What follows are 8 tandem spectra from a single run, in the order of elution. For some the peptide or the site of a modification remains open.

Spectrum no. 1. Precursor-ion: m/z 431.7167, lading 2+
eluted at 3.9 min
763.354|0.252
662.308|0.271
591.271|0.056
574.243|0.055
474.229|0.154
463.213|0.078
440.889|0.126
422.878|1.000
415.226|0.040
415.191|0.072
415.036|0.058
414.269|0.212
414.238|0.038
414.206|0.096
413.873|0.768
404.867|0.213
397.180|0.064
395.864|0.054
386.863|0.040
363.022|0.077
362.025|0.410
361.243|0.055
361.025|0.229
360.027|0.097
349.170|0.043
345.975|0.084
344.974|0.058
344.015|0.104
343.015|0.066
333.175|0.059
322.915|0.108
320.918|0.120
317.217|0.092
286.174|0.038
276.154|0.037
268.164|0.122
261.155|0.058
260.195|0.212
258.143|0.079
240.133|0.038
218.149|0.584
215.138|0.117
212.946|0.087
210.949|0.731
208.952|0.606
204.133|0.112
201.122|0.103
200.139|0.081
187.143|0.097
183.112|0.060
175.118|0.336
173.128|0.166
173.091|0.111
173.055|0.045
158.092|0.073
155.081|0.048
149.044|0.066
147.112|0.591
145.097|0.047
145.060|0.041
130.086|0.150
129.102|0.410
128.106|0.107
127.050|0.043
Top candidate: VTAQNSDK, 99%
Modified residues: none
Calculated mass: 861.4192 Da
Precursor mass error: -0.4 ppm
Source protein: Nebulin (Neb, A0A571BF58)
Precursor neutral mass: 861.419 Da
Assignments: 129.10 [y1-H2O], 130.09 [y1-NH3], 147.11 [y1], 173.13 [a2], 183.11 [b2-H2O], 201.12 [b2], 349.17 [y3], 463.21 [y4], 574.24 [y5-NH3], 591.27 [y5], 662.31 [y6], 763.35 [y7]

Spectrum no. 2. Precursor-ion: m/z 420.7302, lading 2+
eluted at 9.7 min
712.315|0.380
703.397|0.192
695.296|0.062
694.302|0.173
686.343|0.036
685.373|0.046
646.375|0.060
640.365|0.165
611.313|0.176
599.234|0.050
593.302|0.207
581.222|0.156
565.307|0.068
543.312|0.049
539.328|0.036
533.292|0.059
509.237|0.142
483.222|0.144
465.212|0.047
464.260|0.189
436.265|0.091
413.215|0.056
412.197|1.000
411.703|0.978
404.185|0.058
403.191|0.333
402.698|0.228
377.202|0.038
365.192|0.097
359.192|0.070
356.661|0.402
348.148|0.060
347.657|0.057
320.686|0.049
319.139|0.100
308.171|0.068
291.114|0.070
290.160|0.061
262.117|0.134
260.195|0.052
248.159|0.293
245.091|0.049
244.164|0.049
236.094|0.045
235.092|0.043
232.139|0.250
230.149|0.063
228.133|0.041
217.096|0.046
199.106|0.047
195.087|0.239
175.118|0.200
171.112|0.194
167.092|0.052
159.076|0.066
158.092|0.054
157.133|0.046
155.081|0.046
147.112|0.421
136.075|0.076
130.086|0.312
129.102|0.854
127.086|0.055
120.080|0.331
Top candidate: HGLGVETK, 99%
Modified residues: none
Calculated mass: 839.4501 Da
Precursor mass error: -5.1 ppm
Source protein: Junctophilin-1 (Jph1, Q9ET80)
Precursor neutral mass: 839.446 Da
Assignments: 129.10 [y1-H2O], 130.09 [y1-NH3], 147.11 [y1], 167.09 [a2], 195.09 [b2], 228.13 [int GLG], 230.15 [y2-H2O], 248.16 [y2], 290.16 [b3-H2O], 308.17 [b3], 359.19 [y3-H2O], 365.19 [b4], 377.20 [y3], 436.27 [a5], 464.26 [b5], 533.29 [y5], 565.31 [a6], 593.30 [b6], 646.38 [y6], 703.40 [y7]

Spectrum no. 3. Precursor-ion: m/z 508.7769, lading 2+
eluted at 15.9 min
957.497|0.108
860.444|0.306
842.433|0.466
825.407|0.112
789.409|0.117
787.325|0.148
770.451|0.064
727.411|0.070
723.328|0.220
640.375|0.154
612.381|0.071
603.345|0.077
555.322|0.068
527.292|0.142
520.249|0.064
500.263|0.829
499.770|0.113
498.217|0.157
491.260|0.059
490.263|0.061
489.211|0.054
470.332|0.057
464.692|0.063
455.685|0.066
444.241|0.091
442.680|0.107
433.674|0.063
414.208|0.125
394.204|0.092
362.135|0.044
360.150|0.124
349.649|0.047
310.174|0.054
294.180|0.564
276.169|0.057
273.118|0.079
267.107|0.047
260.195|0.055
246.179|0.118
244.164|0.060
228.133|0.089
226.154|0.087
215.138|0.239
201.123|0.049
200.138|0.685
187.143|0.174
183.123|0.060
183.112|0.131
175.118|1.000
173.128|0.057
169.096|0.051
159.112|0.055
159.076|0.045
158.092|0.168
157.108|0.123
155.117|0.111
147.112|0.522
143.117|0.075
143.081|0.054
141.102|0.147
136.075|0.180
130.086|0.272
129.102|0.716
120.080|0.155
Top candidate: RAGEILSDR, 99%
Modified residues: none
Calculated mass: 1015.5411 Da
Precursor mass error: -1.8 ppm
Source protein: Nebulin (Neb, A0A571BF58)
Precursor neutral mass: 1015.539 Da
Assignments: 157.11 [y1-H2O], 158.09 [y1-NH3], 175.12 [y1], 273.12 [y2-NH3], 360.15 [y3-NH3], 414.21 [b4], 490.26 [y4], 499.77 [parent-H2O++], 500.26 [parent-NH3++], 527.29 [b5], 603.35 [y5], 612.38 [a6], 640.38 [b6], 727.41 [b7], 789.41 [y7], 825.41 [b8-NH3], 842.43 [b8], 860.44 [y8]

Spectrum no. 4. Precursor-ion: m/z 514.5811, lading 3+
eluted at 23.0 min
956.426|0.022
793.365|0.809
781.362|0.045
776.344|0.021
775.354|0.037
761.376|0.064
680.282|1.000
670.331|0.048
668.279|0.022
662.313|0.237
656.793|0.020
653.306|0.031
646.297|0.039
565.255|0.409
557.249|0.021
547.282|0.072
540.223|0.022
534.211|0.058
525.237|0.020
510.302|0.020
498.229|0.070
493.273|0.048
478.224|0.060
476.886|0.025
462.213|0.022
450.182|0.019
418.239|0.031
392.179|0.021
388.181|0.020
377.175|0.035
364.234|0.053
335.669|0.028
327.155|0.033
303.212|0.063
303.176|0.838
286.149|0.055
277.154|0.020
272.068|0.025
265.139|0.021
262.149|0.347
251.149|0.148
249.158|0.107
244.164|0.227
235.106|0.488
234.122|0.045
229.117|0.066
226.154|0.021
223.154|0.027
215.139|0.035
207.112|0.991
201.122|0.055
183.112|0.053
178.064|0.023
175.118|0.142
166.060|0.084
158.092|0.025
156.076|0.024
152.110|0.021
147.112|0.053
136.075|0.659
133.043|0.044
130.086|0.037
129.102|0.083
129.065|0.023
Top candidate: IHLEC[Carbamidomethyl]QVDEDRK, 90%
Modified residues: carbamidomethylation on C5
Calculated mass: 1540.7304 Da
Precursor mass error: -5.8 ppm
Source protein: Titin (Ttn, A2ASS6)
Precursor neutral mass: 1540.721 Da
Assignments: 129.10 [y1-H2O], 130.09 [y1-NH3], 133.04 [Imm-C(cam)], 147.11 [y1], 152.11 [y2++], 223.15 [a2], 251.15 [b2], 265.14 [y4-H2O++], 303.21 [y2], 327.16 [b5++], 364.23 [b3], 418.24 [y3], 476.89 [y11+++], 493.27 [b4], 498.23 [b8++], 525.24 [y8++], 547.28 [y4], 646.30 [y10++], 653.31 [b5], 662.31 [y5], 761.38 [y6], 781.36 [b6]
Apparently also in the isolation window: AYIDSTDSR (2+), giving 175.12 [y1], 235.11 [b2], 262.15 [y2], 377.18 [y3], 478.22 [y4], 565.26 [y5], 680.28 [y6], 793.37 [y7], 956.43 [y8]

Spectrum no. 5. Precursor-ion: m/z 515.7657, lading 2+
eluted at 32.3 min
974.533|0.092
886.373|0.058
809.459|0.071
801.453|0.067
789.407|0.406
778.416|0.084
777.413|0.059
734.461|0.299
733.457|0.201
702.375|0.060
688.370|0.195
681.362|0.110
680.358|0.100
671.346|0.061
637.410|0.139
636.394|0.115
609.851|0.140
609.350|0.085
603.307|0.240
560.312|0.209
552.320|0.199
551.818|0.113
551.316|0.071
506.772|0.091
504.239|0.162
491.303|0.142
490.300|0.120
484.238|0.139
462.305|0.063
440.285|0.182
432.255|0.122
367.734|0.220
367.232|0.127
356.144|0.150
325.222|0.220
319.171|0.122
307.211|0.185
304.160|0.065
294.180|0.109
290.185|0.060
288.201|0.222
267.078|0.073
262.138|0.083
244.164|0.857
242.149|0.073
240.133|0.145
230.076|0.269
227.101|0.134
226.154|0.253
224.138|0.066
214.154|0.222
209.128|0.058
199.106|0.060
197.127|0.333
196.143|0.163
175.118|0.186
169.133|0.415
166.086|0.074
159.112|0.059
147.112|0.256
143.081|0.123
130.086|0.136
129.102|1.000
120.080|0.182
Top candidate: DNLQQISGR, 90%
Modified residues: none
Calculated mass: 1029.5203 Da
Precursor mass error: -3.4 ppm
Source protein: Dystrophin (Dmd, P11531)
Precursor neutral mass: 1029.517 Da
Assignments: 175.12 [y1], 230.08 [b2], 319.17 [y3], 432.26 [y4], 560.31 [y5], 671.35 [y6-NH3], 688.37 [y6], 801.45 [y7]
Apparently also in the isolation window: KPVPEEKPPVPVPK (3+), giving 147.11 [y1], 226.15 [b2], 244.16 [y2], 325.22 [b3], 440.29 [y4], 551.32 [b5], 680.36 [b6], 733.46 [y7]

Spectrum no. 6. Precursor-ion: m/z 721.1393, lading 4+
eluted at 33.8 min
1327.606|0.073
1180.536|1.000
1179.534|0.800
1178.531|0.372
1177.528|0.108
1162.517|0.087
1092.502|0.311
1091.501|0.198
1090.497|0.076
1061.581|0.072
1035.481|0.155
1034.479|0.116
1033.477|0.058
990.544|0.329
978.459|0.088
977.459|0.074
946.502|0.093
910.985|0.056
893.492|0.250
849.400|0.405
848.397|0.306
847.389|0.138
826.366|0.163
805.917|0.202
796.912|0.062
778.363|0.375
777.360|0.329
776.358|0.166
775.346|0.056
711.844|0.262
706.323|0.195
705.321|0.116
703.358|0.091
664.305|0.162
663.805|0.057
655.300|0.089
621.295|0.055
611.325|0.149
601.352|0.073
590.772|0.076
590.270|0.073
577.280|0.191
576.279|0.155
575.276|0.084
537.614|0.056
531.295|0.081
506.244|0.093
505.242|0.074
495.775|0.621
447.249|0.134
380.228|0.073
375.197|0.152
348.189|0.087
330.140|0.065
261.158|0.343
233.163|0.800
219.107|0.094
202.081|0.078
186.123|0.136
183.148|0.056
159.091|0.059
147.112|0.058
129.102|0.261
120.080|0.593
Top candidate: GTGKPSRPSKPTVAMDPIAPPGKPQNPR, 60%; else something unlisted, 40%
Precursor neutral mass: 2880.528 Da
Assignments: 447.25 [y8++], 495.78 [y9++], 531.30 [y10++], 537.61 [b16+++], 611.33 [y5], 796.91 [b16-H2O++], 805.92 [b16++], 893.49 [y8], 910.99 [b18++], 946.50 [b19++], 990.54 [y9], 1061.58 [y10]

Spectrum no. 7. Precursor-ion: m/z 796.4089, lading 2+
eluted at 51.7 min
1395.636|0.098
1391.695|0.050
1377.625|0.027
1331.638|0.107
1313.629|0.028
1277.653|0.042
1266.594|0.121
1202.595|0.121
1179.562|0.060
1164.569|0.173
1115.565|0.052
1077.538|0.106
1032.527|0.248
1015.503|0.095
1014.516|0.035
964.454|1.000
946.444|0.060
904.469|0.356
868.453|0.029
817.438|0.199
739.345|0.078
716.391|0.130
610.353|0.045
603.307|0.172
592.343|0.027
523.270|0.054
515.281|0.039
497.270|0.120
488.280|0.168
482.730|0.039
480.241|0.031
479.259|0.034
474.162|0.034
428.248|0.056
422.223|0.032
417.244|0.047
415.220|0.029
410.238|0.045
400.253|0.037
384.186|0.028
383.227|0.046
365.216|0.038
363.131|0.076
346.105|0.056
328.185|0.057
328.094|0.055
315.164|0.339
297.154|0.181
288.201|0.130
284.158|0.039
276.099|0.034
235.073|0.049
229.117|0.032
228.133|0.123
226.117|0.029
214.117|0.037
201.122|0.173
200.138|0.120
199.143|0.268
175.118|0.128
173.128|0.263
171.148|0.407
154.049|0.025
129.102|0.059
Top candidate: TVNLSIPQSETSSTK, 99%
Modified residues: none
Calculated mass: 1590.8101 Da
Precursor mass error: -4.3 ppm
Source protein: AMP deaminase 1 (Ampd1, Q3V1D3)
Precursor neutral mass: 1590.803 Da
Assignments: 129.10 [y1-H2O], 173.13 [a2], 200.14 [int NL-CO], 201.12 [b2], 214.12 [int VN], 226.12 [int PQ], 228.13 [int NL], 297.15 [b3-H2O], 315.16 [b3], 400.25 [a4], 410.24 [b4-H2O], 422.22 [y4], 428.25 [b4], 482.73 [y9++], 497.27 [b5-H2O], 515.28 [b5], 523.27 [y5], 610.35 [b6-H2O], 739.35 [y7], 946.44 [y9-H2O], 964.45 [y9], 1077.54 [y10], 1164.57 [y11], 1277.65 [y12], 1391.70 [y13]
Apparently also in the isolation window: VVESM[Oxidation]QSTLDAEIR (2+), giving 175.12 [y1], 199.14 [b2], 288.20 [y2], 328.19 [b3], 415.22 [b4], 417.24 [y3], 488.28 [y4], 603.31 [y5], 716.39 [y6], 817.44 [y7], 904.47 [y8], 1032.53 [y9], 1179.56 [y10], 1266.59 [y11], 1395.64 [y12]

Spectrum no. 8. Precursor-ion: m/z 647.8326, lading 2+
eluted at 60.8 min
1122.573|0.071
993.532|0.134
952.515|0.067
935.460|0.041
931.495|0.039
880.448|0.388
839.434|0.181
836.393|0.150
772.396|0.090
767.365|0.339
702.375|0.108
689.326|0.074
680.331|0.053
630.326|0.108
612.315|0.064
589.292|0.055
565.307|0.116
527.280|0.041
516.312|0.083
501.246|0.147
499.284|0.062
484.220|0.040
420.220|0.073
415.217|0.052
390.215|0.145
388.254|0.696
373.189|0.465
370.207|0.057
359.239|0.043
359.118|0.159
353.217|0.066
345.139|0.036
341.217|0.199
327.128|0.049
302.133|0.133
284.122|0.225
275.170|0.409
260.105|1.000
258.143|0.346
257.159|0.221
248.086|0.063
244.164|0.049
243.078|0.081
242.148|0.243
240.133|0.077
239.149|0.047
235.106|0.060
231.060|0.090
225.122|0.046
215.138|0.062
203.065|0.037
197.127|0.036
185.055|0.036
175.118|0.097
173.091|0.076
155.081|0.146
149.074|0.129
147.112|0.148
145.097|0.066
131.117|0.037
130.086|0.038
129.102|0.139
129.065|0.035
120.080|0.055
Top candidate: ATEILSDNIYR, 99%
Modified residues: none
Calculated mass: 1293.6565 Da
Precursor mass error: -4.5 ppm
Source protein: Nebulin (Neb, A0A571BF58)
Precursor neutral mass: 1293.651 Da
Assignments: 145.10 [a2], 155.08 [b2-H2O], 173.09 [b2], 175.12 [y1], 284.12 [b3-H2O], 302.13 [b3], 415.22 [b4], 565.31 [y4], 612.32 [y10++], 680.33 [y5], 767.37 [y6], 880.45 [y7], 993.53 [y8], 1122.57 [y9]
Apparently also in the isolation window: DDQVFSM[Oxidation]NPPK (2+), giving 147.11 [y1], 231.06 [b2], 244.16 [y2], 341.22 [y3], 359.12 [b3], 689.33 [y6], 836.39 [y7], 935.46 [y8]

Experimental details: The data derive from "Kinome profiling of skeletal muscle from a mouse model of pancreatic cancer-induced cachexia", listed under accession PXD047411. Organism: Mus musculus. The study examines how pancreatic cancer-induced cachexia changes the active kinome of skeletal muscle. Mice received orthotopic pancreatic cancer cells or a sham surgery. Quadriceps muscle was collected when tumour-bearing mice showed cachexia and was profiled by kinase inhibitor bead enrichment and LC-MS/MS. Enzyme: trypsin. The instrument was Q Exactive HF, and the fragmentation method was HCD.